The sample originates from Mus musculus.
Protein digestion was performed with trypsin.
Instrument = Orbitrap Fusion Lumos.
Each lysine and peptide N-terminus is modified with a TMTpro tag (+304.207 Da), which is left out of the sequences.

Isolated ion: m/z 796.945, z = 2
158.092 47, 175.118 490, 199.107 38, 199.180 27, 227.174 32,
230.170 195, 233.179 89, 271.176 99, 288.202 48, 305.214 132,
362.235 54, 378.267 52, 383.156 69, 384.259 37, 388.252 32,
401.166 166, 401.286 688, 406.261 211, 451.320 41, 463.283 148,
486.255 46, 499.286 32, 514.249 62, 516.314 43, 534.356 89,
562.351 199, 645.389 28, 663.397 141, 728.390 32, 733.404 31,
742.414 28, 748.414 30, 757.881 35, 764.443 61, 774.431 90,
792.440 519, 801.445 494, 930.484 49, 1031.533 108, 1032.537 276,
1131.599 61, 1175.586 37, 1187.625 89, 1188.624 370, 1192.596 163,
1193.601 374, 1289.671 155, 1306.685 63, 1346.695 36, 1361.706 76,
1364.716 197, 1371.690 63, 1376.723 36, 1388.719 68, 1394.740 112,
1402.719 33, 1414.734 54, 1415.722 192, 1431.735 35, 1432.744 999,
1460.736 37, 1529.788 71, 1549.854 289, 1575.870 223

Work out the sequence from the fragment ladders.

The 2+ precursor ion, m/z 796.945, has neutral mass 1591.875 Da.

From a start of water plus a proton (19.018), the y ions read from the C-terminal end:
y1 175.118: +156.100 = R
y2 288.202: +113.084 = L/I
y3 401.286: +113.084 = L/I
y4 516.314: +115.028 = D
y? 801.445: +285.131 = a gap that may be E + R, or V + W (this step gives no order)
y? 930.484: +129.039 = E
y? 1031.533: +101.049 = T
y? 1187.625: +156.092 = a gap that may be R, or G + V (this step gives no order)
Gap between the last y ion and the whole peptide (MH+): 405.26 = T with the terminal +304.21

Take a proton (1.007) as the start and read the b series from the N-terminus:
b1 406.261: +405.254 = T with the terminal +304.21
b2 463.283: +57.022 = G
b3 562.351: +99.068 = V
b4 663.397: +101.046 = T
b5 792.440: +129.043 = E
b? 1192.596: +400.156 = unidentified residues
The gap from the last b ion to the whole peptide (MH+, less water) is 382.28, which corresponds to unidentified residues

Sequence with mass gaps: TGVTE{285.131}DLLR. I and L are not distinguished.

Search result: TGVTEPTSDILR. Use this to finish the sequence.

285.131 Da is PTS, whose residues add up to 285.132.
Whole peptide: calculated 1591.874 Da, measured 1591.875.

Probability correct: 0.99
Peaks accounted for: y1 (175.118); y2 (288.202); y3 (401.286); y4 (516.314); y7 (801.445); y8 (930.484); y9 (1031.533); y11 (1187.625); b1 (406.261); b2 (463.283); b3 (562.351); b4 (663.397); b5 (792.440); b9 (1192.596); y1-NH3 (158.092); y2-NH3 (271.176); y3-NH3 (384.259); y4-NH3 (499.286); b4-H2O (645.389); b5-H2O (774.431); a1 (378.267); a3 (534.356); a5 (764.443); int. PT (199.107); int. IL-CO (199.180); int. IL (227.174); int. PTSD (401.166); int. PTSDI (514.249); tag ion (305.214)